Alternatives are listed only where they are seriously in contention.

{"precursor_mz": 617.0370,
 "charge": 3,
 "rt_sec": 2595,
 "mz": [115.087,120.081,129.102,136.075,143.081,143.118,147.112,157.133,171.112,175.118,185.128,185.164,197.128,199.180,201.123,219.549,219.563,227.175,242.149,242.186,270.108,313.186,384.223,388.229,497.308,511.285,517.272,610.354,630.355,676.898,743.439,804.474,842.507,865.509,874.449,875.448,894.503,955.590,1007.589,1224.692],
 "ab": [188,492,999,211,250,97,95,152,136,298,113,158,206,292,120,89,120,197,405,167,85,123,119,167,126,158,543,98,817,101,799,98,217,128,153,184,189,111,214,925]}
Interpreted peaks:
| m/z | ion |
|---|---|
| 743.44 | y7 |
| 842.51 | y8 |
| 1007.59 | b11 |
| 171.11 | b2 |
| 143.12 | a2 |
Proposed peptide: IGGIGTVPVGRVETGVLKP (very low, 30%); anything else (medium, 70%)
Measured neutral mass: 1848.089 Da

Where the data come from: The sample analysed here came from Homo sapiens. Recorded for this sample: material: ancient dental calculus. The protease used was trypsin.